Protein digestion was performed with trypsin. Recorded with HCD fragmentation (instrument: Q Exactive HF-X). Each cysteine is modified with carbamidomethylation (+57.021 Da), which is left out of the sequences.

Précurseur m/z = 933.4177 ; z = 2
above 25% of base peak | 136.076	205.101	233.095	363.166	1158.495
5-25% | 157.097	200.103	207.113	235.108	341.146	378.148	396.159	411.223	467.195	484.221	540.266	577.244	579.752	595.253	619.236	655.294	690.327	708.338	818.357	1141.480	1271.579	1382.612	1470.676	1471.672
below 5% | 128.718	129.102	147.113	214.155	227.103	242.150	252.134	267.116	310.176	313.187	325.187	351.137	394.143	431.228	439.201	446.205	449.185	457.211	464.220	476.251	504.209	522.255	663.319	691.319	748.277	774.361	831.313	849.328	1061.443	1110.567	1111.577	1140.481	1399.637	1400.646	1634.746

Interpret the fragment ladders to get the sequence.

The precursor, m/z 933.4177 with charge state 2+, has neutral mass 1864.821 Da.

Starting from water plus a proton (19.018), the y series reads from the C-terminus:
y1 147.113: +128.095 = K
y2 310.176: +163.063 = Y
y3 411.223: +101.047 = T
y4 540.266: +129.043 = E
y5 655.294: +115.028 = D
y6 818.357: +163.063 = Y
y8 1061.443: +243.086 = perhaps D + Q, or E + N, or G + W (order unknown)
y9 1158.495: +97.052 = P
y10 1271.579: +113.084 = L/I
y11 1399.637: +128.058 = Q
y12 1470.676: +71.039 = A
The gap from the last y ion to the whole peptide (MH+) is 395.15, which corresponds to an open gap

From the N-terminus, the b series, with one proton (1.007) as its origin:
b2 233.095: +232.088 = perhaps M + T (order unknown)
b3 396.159: +163.064 = Y
b4 467.195: +71.036 = A
b5 595.253: +128.058 = Q
b6 708.338: +113.085 = L/I

So far the sequence reads [232.088]YAQLP[243.086]YDETYK, with masses in place of the unread parts. L stands for leucine or isoleucine, which have the same mass.

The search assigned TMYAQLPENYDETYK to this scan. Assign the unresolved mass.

The gap of 232.088 is TM, calculated 232.088.
The gap of 243.086 is EN, calculated 243.086.
The peptide's calculated mass is 1864.819 Da.

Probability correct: 99%
Peak annotations: 129.10 y1-H2O; 136.08 Y immonium; 147.11 y1; 200.10 AQ internal; 205.10 a2; 207.11 YA-CO internal; 214.16 QL-CO internal; 227.10 PE internal; 233.10 b2; 235.11 YA internal; 242.15 QL internal; 310.18 y2; 313.19 AQL internal; 341.15 PEN internal; 363.17 YAQ internal; 378.15 b3-H2O; 396.16 b3; 411.22 y3; 439.20 a4; 449.19 b4-H2O; 467.20 b4; 476.25 YAQL internal; 504.21 PENY internal; 522.26 y4-H2O; 540.27 y4; 577.24 b5-H2O; 579.75 y9^2; 595.25 b5; 619.24 PENYD internal; 655.29 y5; 690.33 b6-H2O; 691.32 b6-NH3; 708.34 b6; 748.28 PENYDE internal; 818.36 y6; 1061.44 y8; 1140.48 y9-H2O; 1141.48 y9-H2O+i; 1158.50 y9; 1271.58 y10; 1382.61 y11-NH3; 1399.64 y11; 1400.65 y11+i; 1470.68 y12; 1471.67 y12+i